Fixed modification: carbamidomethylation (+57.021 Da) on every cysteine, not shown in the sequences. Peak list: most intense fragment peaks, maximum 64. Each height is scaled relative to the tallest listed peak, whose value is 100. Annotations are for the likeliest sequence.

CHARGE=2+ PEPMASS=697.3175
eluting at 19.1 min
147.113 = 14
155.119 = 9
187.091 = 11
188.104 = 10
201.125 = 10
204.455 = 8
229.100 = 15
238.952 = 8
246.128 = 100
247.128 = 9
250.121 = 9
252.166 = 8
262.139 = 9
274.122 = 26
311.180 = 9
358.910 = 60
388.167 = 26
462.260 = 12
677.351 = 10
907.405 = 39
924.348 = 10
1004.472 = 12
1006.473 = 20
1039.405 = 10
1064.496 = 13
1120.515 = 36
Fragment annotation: 147.113 y1, 262.139 y2, 462.260 y4, 677.351 y6, 907.405 y8, 1006.473 y9, 1120.515 y10, 274.122 b2, 388.167 b3, 246.128 a2, 201.125 TV internal
ID: CLNVDDNTTVDK
Match probability: 99%
Modifications: only the fixed ones; Error: +1.0 ppm; Bonds covered: 7 of 11; Precursor neutral mass: 1392.620 Da; Cleavage: one end was not made by the enzyme

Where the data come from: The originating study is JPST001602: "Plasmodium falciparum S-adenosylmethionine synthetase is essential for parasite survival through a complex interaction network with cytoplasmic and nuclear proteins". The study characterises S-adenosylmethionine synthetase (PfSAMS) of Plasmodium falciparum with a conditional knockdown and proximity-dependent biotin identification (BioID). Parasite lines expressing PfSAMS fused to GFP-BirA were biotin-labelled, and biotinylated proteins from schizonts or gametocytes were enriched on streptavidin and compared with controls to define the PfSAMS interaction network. The enzyme used for digestion was trypsin. Spectra were acquired by HCD fragmentation.